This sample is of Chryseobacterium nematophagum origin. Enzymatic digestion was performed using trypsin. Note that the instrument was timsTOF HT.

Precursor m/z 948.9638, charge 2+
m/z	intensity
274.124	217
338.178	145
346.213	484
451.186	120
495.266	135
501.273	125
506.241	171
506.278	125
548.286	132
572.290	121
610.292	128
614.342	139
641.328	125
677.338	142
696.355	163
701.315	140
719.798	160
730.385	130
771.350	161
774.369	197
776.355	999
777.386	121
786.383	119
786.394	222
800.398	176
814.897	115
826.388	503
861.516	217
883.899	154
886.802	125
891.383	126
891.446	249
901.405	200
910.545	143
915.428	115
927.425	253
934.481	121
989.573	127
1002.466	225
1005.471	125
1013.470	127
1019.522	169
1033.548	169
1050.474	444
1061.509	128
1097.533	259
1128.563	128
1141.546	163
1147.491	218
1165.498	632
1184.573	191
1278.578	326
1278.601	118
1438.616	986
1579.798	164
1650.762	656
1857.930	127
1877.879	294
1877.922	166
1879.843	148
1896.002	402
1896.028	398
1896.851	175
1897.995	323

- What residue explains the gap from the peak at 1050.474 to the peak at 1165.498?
  Observed 115.024, residue mass 115.027, matched to aspartate (D).

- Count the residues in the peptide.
  Its length is 15 residues.

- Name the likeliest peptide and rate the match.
  FVVIC[Carbamidomethyl]LDC[Carbamidomethyl]IDNMLER [near certain, 99%]

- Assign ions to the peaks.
  b3 (346.213), y4 (548.286), y11²⁺ (719.798), y12²⁺ (776.355), y8 (1050.474), y9-H2O (1147.491), y9 (1165.498), y10 (1278.578), y11 (1438.616), y13 (1650.762)

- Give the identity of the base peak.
  Ion y12²⁺ is the peak at m/z 776.355: the last 12 residues (ICLDCIDNMLER), charge 2+.

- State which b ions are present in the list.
  b3.

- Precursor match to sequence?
  Computed m/z 948.9545, giving +9.8 ppm error.

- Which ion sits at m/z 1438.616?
  The peak at m/z 1438.616 is the ion y11, which here means the last 11 residues (CLDCIDNMLER), charge 1+.